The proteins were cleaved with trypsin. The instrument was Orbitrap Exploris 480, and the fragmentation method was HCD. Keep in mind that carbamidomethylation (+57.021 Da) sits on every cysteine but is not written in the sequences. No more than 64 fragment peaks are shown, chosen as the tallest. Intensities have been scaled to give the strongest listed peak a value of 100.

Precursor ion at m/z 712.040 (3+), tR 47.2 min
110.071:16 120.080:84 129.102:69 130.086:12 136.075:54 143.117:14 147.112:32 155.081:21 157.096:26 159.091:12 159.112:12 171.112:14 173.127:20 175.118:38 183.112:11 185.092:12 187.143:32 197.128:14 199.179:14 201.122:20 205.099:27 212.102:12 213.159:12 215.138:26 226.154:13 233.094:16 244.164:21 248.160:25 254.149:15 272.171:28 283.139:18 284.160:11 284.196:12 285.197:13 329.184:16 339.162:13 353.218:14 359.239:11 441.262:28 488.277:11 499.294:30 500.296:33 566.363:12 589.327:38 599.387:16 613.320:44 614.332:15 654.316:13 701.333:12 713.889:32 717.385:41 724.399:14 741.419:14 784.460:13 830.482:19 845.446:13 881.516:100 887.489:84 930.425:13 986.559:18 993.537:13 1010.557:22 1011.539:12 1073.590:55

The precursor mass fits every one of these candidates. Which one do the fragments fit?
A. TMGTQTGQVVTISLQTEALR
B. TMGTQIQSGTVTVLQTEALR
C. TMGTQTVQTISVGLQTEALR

C: TMGTQTVQTISVGLQTEALR. The number of matched b and y ions is 7 for A, 7 for B and 9 for C.

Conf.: 0.99
Ions assigned: y1 175.118, y3 359.239, y4 488.277, y5 589.327, y6 717.385, y8 887.489, y9 986.559, y10 1073.590, b2 233.094, b9-H2O 930.425, a2 205.099